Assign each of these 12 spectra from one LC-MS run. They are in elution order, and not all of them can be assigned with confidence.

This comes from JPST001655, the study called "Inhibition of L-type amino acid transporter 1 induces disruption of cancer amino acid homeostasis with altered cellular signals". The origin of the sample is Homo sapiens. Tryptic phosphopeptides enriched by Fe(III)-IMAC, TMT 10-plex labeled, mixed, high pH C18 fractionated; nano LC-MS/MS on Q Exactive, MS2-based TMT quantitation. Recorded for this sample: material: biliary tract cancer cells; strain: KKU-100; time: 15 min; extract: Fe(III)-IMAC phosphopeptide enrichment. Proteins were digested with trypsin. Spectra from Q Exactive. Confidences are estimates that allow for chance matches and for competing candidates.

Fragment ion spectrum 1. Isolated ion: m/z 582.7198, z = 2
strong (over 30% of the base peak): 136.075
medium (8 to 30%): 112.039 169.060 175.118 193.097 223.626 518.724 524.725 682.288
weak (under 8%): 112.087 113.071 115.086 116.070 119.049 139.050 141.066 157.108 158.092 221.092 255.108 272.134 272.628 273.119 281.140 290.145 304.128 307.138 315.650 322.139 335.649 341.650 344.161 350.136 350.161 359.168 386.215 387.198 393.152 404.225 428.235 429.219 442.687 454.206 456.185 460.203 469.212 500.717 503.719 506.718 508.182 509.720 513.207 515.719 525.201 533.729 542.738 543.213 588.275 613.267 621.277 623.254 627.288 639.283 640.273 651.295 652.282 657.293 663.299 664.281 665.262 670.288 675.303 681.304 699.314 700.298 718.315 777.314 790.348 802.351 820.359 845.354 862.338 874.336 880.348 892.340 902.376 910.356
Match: (+42.01)-SGYSS(+79.97)DRDR
Confidence: 0.90
Alternatives: (+42.01)-SGYS(+79.97)SDRDR (confidence 0.10)
Protein match: Probable ATP-dependent RNA helicase DDX5 (DDX5, P17844); Location: 2-10
Annotation, assuming the first: 112.09 (Imm-R-NH3); 136.08 (Imm-Y); 157.11 (y1-H2O); 158.09 (y1-NH3); 169.06 (b2-H2O); 175.12 (y1); 193.10 (int GY-CO); 221.09 (int GY); 272.13 (y2-H2O); 272.63 (y4-NH3++); 273.12 (y2-NH3); 281.14 (y4++); 290.15 (y2); 315.65 (y5-H3PO4++); 322.14 (a3); 350.14 (b3); 359.17 (y6-H3PO4++); 428.24 (y3-H2O); 429.22 (y3-NH3); 469.21 (y8-H3PO4++); 533.73 (precursor-H3PO4++); 777.31 (b7-H3PO4); 892.34 (b8-H3PO4)

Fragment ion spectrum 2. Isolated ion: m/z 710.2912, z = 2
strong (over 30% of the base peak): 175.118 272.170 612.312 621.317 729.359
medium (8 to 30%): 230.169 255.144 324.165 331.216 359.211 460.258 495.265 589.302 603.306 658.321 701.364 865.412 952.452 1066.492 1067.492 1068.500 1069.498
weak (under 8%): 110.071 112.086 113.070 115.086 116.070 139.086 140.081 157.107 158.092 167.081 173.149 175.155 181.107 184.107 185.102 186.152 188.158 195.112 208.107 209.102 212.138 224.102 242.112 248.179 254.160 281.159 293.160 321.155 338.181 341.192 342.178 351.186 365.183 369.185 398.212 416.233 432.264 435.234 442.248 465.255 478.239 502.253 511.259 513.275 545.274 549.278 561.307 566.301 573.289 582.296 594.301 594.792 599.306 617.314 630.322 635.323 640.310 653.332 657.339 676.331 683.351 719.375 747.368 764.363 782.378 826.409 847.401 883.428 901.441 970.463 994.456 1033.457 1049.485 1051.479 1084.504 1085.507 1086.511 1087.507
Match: (+229.16)-ETES(+79.97)APGS(+79.97)PR
Confidence: 0.95
Alternatives: (+229.16)-ET(+79.97)ESAPGS(+79.97)PR (confidence 0.05)
Protein match: La-related protein 1 (LARP1, Q6PKG0); Location: 514-523
Annotation, assuming the first: 112.09 (Imm-R-NH3); 157.11 (y1-H2O); 158.09 (y1-NH3); 175.12 (y1); 230.17 (intact tag); 254.16 (y2-H2O); 255.14 (y2-NH3); 272.17 (y2); 331.22 (a1); 341.19 (y3-H3PO4); 359.21 (b1); 398.21 (y4-H3PO4); 432.26 (a2); 442.25 (b2-H2O); 460.26 (b2); 495.27 (y5-H3PO4); 561.31 (a3); 566.30 (y6-H3PO4); 589.30 (b3); 658.32 (b4-H3PO4); 729.36 (b5-H3PO4); 826.41 (b6-H3PO4); 883.43 (b7-H3PO4)

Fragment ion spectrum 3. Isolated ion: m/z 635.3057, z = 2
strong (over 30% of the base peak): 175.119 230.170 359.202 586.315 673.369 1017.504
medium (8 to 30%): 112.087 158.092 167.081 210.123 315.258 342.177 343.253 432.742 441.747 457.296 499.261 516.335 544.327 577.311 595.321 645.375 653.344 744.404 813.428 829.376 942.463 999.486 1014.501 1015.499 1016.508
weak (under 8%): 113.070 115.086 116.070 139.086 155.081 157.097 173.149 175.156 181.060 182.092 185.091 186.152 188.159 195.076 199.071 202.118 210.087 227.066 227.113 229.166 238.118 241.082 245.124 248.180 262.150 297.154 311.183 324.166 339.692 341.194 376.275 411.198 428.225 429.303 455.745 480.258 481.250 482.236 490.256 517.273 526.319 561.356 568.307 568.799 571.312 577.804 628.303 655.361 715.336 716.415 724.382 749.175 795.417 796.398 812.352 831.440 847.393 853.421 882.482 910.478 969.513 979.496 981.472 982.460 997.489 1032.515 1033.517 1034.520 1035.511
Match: (+229.16)-LNSEAS(+79.97)PSR
Confidence: 0.99
Alternatives: none found
Protein match: Chromatin assembly factor 1 subunit A (CHAF1A, Q13111); Location: 136-144
Annotation: 112.09 (Imm-R-NH3); 157.10 (int PS-CO); 158.09 (y1-NH3); 167.08 (int PS-H2O); 175.12 (y1); 185.09 (int PS); 230.17 (intact tag); 245.12 (y2-NH3); 262.15 (y2); 315.26 (a1); 341.19 (y3-H2O); 342.18 (y3-NH3); 343.25 (b1); 359.20 (y3); 428.23 (y4-H3PO4); 429.30 (a2); 457.30 (b2); 499.26 (y5-H3PO4); 516.34 (a3); 526.32 (b3-H2O); 544.33 (b3); 586.32 (precursor-H3PO4++); 628.30 (y6-H3PO4); 645.38 (a4); 655.36 (b4-H2O); 673.37 (b4); 715.34 (y7-H3PO4); 716.42 (a5); 744.40 (b5); 813.43 (b6-H3PO4); 829.38 (y8-H3PO4); 910.48 (b7-H3PO4)

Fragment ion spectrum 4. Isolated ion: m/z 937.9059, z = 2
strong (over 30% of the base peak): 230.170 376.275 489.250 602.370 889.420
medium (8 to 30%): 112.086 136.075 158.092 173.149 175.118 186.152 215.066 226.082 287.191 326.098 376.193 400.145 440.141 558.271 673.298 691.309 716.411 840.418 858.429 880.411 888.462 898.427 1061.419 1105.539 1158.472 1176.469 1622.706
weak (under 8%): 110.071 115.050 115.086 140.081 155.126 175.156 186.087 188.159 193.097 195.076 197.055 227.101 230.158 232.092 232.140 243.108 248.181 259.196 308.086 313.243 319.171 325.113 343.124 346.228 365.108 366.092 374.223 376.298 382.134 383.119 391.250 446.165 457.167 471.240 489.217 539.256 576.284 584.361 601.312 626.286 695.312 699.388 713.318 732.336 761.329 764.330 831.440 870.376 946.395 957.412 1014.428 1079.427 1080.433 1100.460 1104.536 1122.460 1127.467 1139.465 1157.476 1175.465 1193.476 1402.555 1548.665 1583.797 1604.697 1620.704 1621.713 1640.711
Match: (+229.16)-GSDSDS(+79.97)EGDNPEK(+229.16)
Confidence: 0.75
Alternatives: (+229.16)-GSDS(+79.97)DSEGDNPEK(+229.16) (confidence 0.20)
Protein match: Vacuolar protein sorting-associated protein 4A (VPS4A, Q9UN37); Location: 94-106
Annotation, assuming the first: 230.17 (intact tag); 259.20 (a1); 287.19 (b1); 346.23 (a2); 374.22 (b2); 376.28 (y1); 471.24 (b3-H2O); 489.25 (b3); 558.27 (b4-H2O); 576.28 (b4); 584.36 (y3-H2O); 602.37 (y3); 673.30 (b5-H2O); 691.31 (b5); 699.39 (y4-NH3); 716.41 (y4); 831.44 (y5); 888.46 (y6); 946.40 (b8-H3PO4); 1061.42 (b9-H3PO4); 1175.47 (b10-H3PO4)

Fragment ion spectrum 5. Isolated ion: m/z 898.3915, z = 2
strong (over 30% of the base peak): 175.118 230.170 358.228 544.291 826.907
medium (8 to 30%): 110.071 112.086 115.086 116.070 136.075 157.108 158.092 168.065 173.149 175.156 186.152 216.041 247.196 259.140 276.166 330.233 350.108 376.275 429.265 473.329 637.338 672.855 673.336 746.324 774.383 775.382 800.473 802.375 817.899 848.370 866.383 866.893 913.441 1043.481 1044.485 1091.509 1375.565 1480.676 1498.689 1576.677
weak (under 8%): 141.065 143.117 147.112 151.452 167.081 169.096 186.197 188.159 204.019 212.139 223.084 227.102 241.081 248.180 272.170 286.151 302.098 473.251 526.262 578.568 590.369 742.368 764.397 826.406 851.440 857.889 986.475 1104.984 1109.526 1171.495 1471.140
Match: (+229.16)-QADEEM(+15.99)TGY(+79.97)VATR
Confidence: 0.85
Alternatives: (+229.16)-QADEEM(+15.99)T(+79.97)GYVATR (confidence 0.10)
Protein match: Mitogen-activated protein kinase 11 (MAPK11, Q15759); Location: 174-186
Annotation, assuming the first: 112.09 (Imm-R-NH3); 136.08 (Imm-Y); 157.11 (y1-H2O); 158.09 (y1-NH3); 175.12 (y1); 216.04 (Imm-Y(ph)); 230.17 (intact tag); 259.14 (y2-NH3); 276.17 (y2); 330.23 (a1); 358.23 (b1); 429.27 (b2); 544.29 (b3); 673.34 (b4); 746.32 (y6); 774.38 (a5); 802.38 (b5); 1043.48 (b8-CH4SO); 1044.49 (b8-CH4SO 13C)

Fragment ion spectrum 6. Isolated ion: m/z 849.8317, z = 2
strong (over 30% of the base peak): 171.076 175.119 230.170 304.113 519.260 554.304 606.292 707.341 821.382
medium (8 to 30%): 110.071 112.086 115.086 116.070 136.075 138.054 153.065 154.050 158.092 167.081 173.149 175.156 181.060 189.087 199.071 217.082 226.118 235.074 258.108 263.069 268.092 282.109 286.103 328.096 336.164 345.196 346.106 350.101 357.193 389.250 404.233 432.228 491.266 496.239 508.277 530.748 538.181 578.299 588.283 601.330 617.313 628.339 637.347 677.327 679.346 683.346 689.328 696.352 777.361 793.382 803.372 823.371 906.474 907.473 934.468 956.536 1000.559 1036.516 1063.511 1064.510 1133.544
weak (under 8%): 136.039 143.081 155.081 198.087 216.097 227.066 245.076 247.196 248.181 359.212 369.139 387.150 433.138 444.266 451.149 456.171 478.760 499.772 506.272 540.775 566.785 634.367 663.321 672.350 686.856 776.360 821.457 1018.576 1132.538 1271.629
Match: (+229.16)-DSSSTNLESM(+15.99)DTS(+79.97)
Confidence: 0.40
Alternatives: (+229.16)-DSSSTNLESM(+15.99)DT(+79.97)S (confidence 0.30); (+229.16)-DSSSTNLES(+79.97)M(+15.99)DTS (confidence 0.25)
Protein match: Cullin-associated NEDD8-dissociated protein 1 (CAND1, Q86VP6); Location: 1218-1230
Annotation, assuming the first: 189.09 (y2-H3PO4); 230.17 (intact tag); 304.11 (y3-H3PO4); 345.20 (b1); 350.10 (int SM(+15.99)D); 404.23 (a2); 432.23 (b2); 451.15 (y4-H3PO4); 491.27 (a3); 519.26 (b3); 538.18 (y5-H3PO4); 578.30 (a4); 588.28 (b4-H2O); 606.29 (b4); 679.35 (a5); 689.33 (b5-H2O); 707.34 (b5); 793.38 (a6); 803.37 (b6-H2O); 821.38 (b6); 906.47 (a7); 907.47 (a7 13C); 934.47 (b7); 1063.51 (b8); 1132.54 (b9-H2O); 1133.54 (b9-H2O 13C)

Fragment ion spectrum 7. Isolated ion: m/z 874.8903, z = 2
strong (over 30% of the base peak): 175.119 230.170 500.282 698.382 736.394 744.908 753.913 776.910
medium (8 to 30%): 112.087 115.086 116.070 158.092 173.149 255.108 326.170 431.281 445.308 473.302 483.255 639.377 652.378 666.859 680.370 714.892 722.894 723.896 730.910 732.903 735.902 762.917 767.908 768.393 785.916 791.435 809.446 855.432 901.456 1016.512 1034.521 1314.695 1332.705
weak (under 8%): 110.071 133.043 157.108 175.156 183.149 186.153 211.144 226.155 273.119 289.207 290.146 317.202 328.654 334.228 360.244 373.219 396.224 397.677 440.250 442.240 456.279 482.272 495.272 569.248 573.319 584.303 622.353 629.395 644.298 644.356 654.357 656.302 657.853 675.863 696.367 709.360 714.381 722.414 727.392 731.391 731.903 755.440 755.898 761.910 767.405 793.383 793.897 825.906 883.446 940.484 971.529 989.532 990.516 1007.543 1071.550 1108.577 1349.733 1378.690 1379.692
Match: (+229.16)-SGAQASST(+79.97)PLS(+79.97)PTR
Confidence: 0.60
Alternatives: (+229.16)-SGAQASS(+79.97)TPLS(+79.97)PTR (confidence 0.20)
Annotation, assuming the first: 112.09 (Imm-R-NH3); 157.11 (y1-H2O); 158.09 (y1-NH3); 175.12 (y1); 230.17 (intact tag); 289.21 (a1); 317.20 (b1); 373.22 (y3); 442.24 (y4-H3PO4); 573.32 (b4); 644.36 (b5); 652.38 (y6-H3PO4); 731.39 (b6); 825.91 (precursor-H3PO4++); 901.46 (b8-H3PO4)

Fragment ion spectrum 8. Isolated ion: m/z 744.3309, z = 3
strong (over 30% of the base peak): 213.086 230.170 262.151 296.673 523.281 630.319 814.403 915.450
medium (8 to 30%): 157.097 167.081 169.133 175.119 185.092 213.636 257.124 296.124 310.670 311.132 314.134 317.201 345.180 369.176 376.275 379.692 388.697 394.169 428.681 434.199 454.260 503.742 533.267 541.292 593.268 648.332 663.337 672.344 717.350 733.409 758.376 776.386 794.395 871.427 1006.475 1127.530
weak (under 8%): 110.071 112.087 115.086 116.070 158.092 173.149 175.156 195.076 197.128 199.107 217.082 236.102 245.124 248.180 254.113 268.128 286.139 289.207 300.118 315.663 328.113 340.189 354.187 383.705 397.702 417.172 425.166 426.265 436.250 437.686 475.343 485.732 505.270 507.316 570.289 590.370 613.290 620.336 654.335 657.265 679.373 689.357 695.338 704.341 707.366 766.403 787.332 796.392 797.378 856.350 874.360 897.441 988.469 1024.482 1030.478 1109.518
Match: (+229.16)-SHS(+79.97)PSSPDPDTPSPVGDSR
Confidence: 0.95
Alternatives: none found
Protein match: Stromal interaction molecule 1 (STIM1, Q13586); Location: 616-634
Annotation: 110.07 (Imm-H); 112.09 (Imm-R-NH3); 157.10 (int VG); 158.09 (y1-NH3); 167.08 (int PS-H2O); 169.13 (int PV-CO); 175.12 (y1); 185.09 (int PS); 197.13 (int PV); 199.11 (int TP); 213.09 (int PD); 217.08 (int DT); 230.17 (intact tag); 245.12 (y2-NH3); 262.15 (y2); 268.13 (int TPS-H2O); 286.14 (int TPS); 289.21 (a1); 296.12 (int PDT-H2O); 300.12 (int SPD); 310.67 (b4-H3PO4++); 311.13 (b3++); 314.13 (int PDT); 315.66 (y6++); 317.20 (b1); 328.11 (int DPD); 354.19 (b5-H3PO4++); 369.18 (int PSSP); 394.17 (b5-H2O++); 397.70 (b6-H3PO4++); 417.17 (y4-NH3); 425.17 (int PDPD); 426.27 (a2); 434.20 (y4); 436.25 (b2-H2O); 437.69 (b6-H2O++); 454.26 (b2); 503.74 (b8-H3PO4++); 523.28 (b3-H3PO4); 533.27 (y5); 593.27 (a3); 613.29 (y6-NH3); 620.34 (b4-H3PO4); 630.32 (y6); 707.37 (b5-H3PO4); 717.35 (y7); 787.33 (b5-H2O); 794.40 (b6-H3PO4); 796.39 (y8-H2O); 797.38 (y8-NH3); 814.40 (y8); 874.36 (b6-H2O); 897.44 (y9-H2O); 915.45 (y9); 1006.48 (b8-H3PO4); 1030.48 (y10); 1109.52 (y11-H2O); 1127.53 (y11)

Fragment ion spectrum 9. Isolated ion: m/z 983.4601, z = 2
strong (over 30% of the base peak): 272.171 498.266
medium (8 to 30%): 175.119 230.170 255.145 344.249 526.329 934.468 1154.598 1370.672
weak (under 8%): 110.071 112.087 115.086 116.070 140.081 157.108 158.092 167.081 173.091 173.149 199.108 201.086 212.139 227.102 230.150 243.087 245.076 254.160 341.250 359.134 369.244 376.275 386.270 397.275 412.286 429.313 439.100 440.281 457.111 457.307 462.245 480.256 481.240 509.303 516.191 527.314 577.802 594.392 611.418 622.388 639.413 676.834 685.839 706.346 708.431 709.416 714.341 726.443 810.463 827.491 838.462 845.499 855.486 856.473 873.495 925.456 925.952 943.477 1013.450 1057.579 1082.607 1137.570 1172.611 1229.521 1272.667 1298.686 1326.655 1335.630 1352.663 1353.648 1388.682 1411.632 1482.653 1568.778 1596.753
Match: (+229.16)-RAS(+79.97)ISEPSDTDPEPR
Confidence: 0.60
Alternatives: (+229.16)-RASISEPS(+79.97)DTDPEPR (confidence 0.30)
Protein match: Serine/threonine-protein kinase 11-interacting protein (STK11IP, Q8N1F8); Location: 385-399
Annotation, assuming the first: 112.09 (Imm-R-NH3); 157.11 (y1-H2O); 158.09 (y1-NH3); 175.12 (y1); 199.11 (int EP-CO); 227.10 (int EP); 230.17 (intact tag); 254.16 (y2-H2O); 255.15 (y2-NH3); 272.17 (y2); 386.27 (b1); 429.31 (a2); 440.28 (b2-NH3); 457.31 (b2); 480.26 (y4-H2O); 481.24 (y4-NH3); 498.27 (y4); 516.19 (int PSDTD); 526.33 (b3-H3PO4); 577.80 (b9-H3PO4++); 639.41 (b4-H3PO4); 685.84 (b11-H3PO4++); 714.34 (y6); 726.44 (b5-H3PO4); 855.49 (b6-H3PO4); 934.47 (precursor-H3PO4++); 1013.45 (y9); 1154.60 (b9-H3PO4); 1229.52 (y11); 1370.67 (b11-H3PO4); 1411.63 (y13-H3PO4); 1596.75 (b13-H3PO4)

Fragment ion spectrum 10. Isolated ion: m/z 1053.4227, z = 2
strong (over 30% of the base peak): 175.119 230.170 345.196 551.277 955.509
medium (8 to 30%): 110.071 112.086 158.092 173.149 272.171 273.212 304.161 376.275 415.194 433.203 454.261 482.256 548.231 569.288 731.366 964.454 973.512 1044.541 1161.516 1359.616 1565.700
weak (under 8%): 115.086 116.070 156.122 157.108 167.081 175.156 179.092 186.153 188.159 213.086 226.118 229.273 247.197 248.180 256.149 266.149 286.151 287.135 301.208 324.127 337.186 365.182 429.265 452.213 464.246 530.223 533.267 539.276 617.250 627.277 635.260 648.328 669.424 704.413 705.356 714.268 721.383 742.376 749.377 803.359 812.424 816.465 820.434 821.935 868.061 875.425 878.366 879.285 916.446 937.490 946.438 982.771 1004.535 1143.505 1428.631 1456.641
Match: (+229.16)-DHS(+79.97)PTPSVFNS(+79.97)DEER
Confidence: 0.90
Alternatives: (+229.16)-DHS(+79.97)PTPS(+79.97)VFNSDEER (confidence 0.05); (+229.16)-DHSPT(+79.97)PSVFNS(+79.97)DEER (confidence 0.05)
Protein match: Pre-mRNA 3'-end-processing factor FIP1 (FIP1L1, Q6UN15); Location: 490-504
Annotation, assuming the first: 110.07 (Imm-H); 112.09 (Imm-R-NH3); 157.11 (y1-H2O); 158.09 (y1-NH3); 175.12 (y1); 230.17 (intact tag); 286.15 (y2-H2O); 287.14 (y2-NH3); 304.16 (y2); 345.20 (b1); 415.19 (y3-H2O); 433.20 (y3); 454.26 (a2); 464.25 (b2-H2O); 482.26 (b2); 530.22 (y4-H2O); 548.23 (y4); 551.28 (b3-H3PO4); 617.25 (y5-H3PO4); 648.33 (b4-H3PO4); 749.38 (b5-H3PO4); 878.37 (y7-H3PO4); 1161.52 (y10-H3PO4); 1359.62 (y12-H3PO4)

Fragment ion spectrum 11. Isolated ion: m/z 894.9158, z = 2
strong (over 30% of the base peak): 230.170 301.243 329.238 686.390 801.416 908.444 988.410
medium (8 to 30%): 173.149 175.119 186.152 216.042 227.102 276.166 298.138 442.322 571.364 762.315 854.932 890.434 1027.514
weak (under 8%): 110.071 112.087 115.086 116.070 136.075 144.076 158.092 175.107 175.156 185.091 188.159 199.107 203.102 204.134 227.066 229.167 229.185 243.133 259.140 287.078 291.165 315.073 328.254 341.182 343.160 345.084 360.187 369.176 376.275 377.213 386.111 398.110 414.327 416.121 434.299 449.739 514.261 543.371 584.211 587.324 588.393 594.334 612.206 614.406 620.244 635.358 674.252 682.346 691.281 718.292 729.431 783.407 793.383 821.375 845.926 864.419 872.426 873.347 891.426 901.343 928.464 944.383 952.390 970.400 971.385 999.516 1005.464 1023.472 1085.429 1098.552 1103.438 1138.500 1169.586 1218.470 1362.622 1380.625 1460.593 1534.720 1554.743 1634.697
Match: (+229.16)-VLEDDPEAAY(+79.97)TTR
Confidence: 0.85
Alternatives: (+229.16)-VLEDDPEAAYT(+79.97)TR (confidence 0.10)
Annotation, assuming the first: 112.09 (Imm-R-NH3); 136.08 (Imm-Y); 158.09 (y1-NH3); 175.11 (int TT-CO); 175.12 (y1); 185.09 (int TT-H2O); 199.11 (int PE-CO); 203.10 (int TT); 216.04 (Imm-Y(ph)); 227.10 (int PE); 230.17 (intact tag); 243.13 (int LE); 259.14 (y2-NH3); 276.17 (y2); 287.08 (int AY(+79.97)-CO); 298.14 (int PEA); 301.24 (a1); 315.07 (int AY(+79.97)); 329.24 (b1); 345.08 (int Y(+79.97)T); 360.19 (y3-NH3); 369.18 (int PEAA); 377.21 (y3); 386.11 (int AAY(+79.97)); 398.11 (int AY(+79.97)T-H2O); 414.33 (a2); 416.12 (int AY(+79.97)T); 442.32 (b2); 543.37 (a3); 571.36 (b3); 612.21 (int PEAAY(+79.97)); 620.24 (y4); 674.25 (y11++); 686.39 (b4); 691.28 (y5); 762.32 (y6); 783.41 (b5-H2O); 801.42 (b5); 845.93 (precursor-H3PO4++); 873.35 (y7-H2O); 970.40 (y8-H2O); 971.39 (y8-NH3); 988.41 (y8); 999.52 (a7); 1027.51 (b7); 1085.43 (y9-H2O); 1098.55 (b8); 1103.44 (y9); 1169.59 (b9); 1218.47 (y10); 1460.59 (y12)

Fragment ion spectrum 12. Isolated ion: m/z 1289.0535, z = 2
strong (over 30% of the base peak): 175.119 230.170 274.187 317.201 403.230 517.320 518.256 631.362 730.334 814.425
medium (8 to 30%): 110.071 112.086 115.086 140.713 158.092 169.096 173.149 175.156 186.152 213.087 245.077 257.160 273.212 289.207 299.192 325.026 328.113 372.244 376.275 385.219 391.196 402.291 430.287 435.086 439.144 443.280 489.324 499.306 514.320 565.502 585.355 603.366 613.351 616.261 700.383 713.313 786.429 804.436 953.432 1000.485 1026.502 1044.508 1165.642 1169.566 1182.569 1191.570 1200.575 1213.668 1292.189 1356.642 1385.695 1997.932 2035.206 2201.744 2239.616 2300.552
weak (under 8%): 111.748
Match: (+229.16)-SLSNSNPDIS(+79.97)GTPTS(+79.97)PDDEVR
Confidence: 0.25
Alternatives: (+229.16)-SLSNS(+79.97)NPDISGTPTS(+79.97)PDDEVR (confidence 0.20); (+229.16)-SLSNSNPDISGT(+79.97)PTS(+79.97)PDDEVR (confidence 0.15); (+229.16)-SLSNS(+79.97)NPDIS(+79.97)GTPTSPDDEVR (confidence 0.10)
Annotation, assuming the first: 112.09 (Imm-R-NH3); 158.09 (y1-NH3); 175.12 (y1); 213.09 (int PD); 230.17 (intact tag); 245.08 (int DE); 257.16 (y2-NH3); 274.19 (y2); 289.21 (a1); 317.20 (b1); 328.11 (int PDD); 385.22 (y3-H2O); 402.29 (a2); 403.23 (y3); 430.29 (b2); 489.32 (a3); 499.31 (b3-H2O); 517.32 (b3); 518.26 (y4); 603.37 (a4); 613.35 (b4-H2O); 616.26 (y5-NH3); 631.36 (b4); 700.38 (b5-H2O); 713.31 (y6-NH3); 730.33 (y6); 814.43 (b6-H2O); 1026.50 (b8-H2O); 1044.51 (b8)